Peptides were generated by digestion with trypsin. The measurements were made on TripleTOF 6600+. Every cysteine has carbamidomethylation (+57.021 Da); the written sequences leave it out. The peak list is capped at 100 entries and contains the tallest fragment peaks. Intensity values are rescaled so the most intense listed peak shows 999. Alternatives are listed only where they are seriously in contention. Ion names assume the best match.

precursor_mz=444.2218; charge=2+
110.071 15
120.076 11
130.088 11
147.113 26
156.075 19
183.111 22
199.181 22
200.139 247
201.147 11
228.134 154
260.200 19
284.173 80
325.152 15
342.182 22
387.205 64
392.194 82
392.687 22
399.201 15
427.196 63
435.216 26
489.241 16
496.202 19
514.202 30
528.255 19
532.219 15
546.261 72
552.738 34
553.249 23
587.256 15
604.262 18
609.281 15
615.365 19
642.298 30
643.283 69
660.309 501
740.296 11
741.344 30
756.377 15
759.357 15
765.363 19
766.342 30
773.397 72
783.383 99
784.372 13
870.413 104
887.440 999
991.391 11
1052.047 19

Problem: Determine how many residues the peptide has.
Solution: 7 residues.

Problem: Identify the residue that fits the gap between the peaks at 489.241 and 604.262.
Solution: It works out to 115.021, which fits aspartate (D) (residue mass 115.027).

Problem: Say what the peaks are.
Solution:
precursor: 887.44
y5: 660.31
a2: 200.14
b2: 228.13
y2: 284.17
y6: 773.40
y4: 546.26
y5-NH3: 643.28
y6++: 387.21
y5-H2O: 642.30
NFDH internal: 514.20
b6: 741.34
y1: 147.11
precursor-H2O++: 435.22
b3: 342.18
y4-H2O: 528.26
b5: 604.26
b4: 489.24
y6-NH3: 756.38
immonium H: 110.07
b3-NH3: 325.15
y3: 399.20
b5-NH3: 587.26
y1-NH3: 130.09

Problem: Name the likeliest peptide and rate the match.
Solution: NLNFDHK (prob. 99%)